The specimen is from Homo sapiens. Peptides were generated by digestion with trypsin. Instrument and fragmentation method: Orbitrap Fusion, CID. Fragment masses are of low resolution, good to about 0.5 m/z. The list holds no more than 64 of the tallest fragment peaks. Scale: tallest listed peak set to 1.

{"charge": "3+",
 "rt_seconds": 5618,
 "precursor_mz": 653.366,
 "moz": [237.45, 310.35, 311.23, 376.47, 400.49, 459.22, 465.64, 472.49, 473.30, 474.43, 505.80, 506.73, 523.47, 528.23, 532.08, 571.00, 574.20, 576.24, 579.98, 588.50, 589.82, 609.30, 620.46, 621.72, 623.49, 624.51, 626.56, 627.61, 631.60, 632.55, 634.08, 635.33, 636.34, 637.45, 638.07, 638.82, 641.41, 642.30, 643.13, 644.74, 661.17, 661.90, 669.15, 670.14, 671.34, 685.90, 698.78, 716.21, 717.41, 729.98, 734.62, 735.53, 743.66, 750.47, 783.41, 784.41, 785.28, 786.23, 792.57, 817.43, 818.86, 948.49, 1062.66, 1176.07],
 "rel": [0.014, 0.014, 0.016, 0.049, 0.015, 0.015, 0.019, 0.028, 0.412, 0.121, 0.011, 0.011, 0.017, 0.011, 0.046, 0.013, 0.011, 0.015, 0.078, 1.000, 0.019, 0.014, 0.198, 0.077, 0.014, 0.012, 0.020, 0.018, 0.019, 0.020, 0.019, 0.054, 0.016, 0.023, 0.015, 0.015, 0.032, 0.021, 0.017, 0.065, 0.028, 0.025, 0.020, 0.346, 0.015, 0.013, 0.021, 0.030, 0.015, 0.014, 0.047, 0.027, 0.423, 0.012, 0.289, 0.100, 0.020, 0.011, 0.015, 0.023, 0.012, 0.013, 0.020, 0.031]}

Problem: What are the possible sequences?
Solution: [TMT6plex]-SAASK[Acetyl]TMNIYFPK[TMT6plex]
Reliability: near certain

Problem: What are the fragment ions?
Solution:
376.47  y1
473.30  y2
474.43  y2 iso1
532.08  b8++
588.50  b9++
620.46  y3
621.72  y8++
670.14  b10++
716.21  b5
717.41  b5 iso1
743.66  b11++
783.41  y4
784.41  y4 iso1
817.43  b6

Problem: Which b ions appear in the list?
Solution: b5, b6, b8, b9, b10 and b11.